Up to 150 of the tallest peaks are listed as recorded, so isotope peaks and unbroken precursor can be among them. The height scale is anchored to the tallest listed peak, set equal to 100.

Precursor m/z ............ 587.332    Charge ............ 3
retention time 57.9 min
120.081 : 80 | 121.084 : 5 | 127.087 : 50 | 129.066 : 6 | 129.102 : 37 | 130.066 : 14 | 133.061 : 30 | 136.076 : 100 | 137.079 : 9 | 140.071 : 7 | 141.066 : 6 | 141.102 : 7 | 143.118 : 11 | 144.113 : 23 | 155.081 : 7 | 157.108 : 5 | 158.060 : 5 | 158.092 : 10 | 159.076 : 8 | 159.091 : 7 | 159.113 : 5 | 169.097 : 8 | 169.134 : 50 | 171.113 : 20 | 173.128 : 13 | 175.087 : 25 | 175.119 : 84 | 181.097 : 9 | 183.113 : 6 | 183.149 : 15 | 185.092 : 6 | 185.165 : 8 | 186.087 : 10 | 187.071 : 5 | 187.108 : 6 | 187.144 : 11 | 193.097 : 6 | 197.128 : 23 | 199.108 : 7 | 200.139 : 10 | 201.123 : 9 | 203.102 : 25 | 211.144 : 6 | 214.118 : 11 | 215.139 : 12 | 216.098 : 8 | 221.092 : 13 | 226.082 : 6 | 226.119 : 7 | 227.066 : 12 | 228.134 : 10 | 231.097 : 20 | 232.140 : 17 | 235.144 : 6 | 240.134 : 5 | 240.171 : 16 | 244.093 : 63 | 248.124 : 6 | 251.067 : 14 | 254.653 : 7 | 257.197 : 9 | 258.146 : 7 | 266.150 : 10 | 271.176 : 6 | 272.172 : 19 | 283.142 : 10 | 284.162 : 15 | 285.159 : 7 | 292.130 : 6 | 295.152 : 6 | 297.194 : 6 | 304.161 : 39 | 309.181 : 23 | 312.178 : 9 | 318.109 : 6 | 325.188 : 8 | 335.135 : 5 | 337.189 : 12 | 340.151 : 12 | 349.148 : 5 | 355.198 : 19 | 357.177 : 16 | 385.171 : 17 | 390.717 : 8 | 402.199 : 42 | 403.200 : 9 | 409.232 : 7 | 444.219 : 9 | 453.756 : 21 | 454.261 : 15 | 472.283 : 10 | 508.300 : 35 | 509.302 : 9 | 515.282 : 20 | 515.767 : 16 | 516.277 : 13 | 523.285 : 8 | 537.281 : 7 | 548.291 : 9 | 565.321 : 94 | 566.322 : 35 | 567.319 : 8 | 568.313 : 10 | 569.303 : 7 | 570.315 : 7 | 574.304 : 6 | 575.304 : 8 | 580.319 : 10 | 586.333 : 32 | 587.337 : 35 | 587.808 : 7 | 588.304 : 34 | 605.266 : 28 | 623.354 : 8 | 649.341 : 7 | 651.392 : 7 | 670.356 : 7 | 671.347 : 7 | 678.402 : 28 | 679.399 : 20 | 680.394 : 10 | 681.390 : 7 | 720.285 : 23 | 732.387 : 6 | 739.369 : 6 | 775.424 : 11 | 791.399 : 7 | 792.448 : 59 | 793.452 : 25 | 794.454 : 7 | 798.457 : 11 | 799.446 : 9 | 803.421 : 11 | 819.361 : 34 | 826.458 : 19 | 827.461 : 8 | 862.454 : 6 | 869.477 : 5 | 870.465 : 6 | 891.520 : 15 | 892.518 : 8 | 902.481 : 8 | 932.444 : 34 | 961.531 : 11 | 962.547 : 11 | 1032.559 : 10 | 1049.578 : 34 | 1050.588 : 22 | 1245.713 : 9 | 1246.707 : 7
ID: TEK(+43.01)IPVSAVNIGPVHR (0.90)
Elemental formula: C77H130N24O23 | Monoisotopic mass: 1758.9741 Da | Matched intensity: 32% | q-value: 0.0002 | Observed mass: 1758.974 Da | Residues the ladder does not order: T1-E2, P5-V6, P13-V14
Ion assignments:
| m/z | ion |
|---|---|
| 157.108 | y1-H2O |
| 158.092 | y1-NH3 |
| 175.119 | y1 |
| 203.102 | a2 |
| 231.097 | b2 |
| 254.653 | y4 2+ |
| 258.146 | b4 2+ |
| 266.150 | internal PVS-H2O |
| 284.162 | internal PVS |
| 295.152 | y2-NH3 |
| 312.178 | y2 |
| 355.198 | internal PVSA |
| 385.171 | b3-NH3 |
| 390.717 | b7-H2O 2+ |
| 402.199 | b3 |
| 403.200 | b3 M+1 |
| 508.300 | y4 |
| 509.302 | y4 M+1 |
| 515.282 | b4 |
| 548.291 | y5-NH3 |
| 565.321 | y5 |
| 566.322 | y5 M+1 |
| 568.313 | internal PVSAVN |
| 623.354 | y12 2+ |
| 678.402 | y6 |
| 775.424 | y7-NH3 |
| 792.448 | y7 |
| 793.452 | y7 M+1 |
| 794.454 | y7 M+2 |
| 869.477 | b8 |
| 891.520 | y8 |
| 892.518 | y8 M+1 |
| 962.547 | y9 |
| 1032.559 | y10-NH3 |
| 1049.578 | y10 |
| 1050.588 | y10 M+1 |
| 1245.713 | y12 |
| 1246.707 | y12 M+1 |

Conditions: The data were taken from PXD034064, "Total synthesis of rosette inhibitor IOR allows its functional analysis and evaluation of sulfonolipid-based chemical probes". Proteins were digested with trypsin.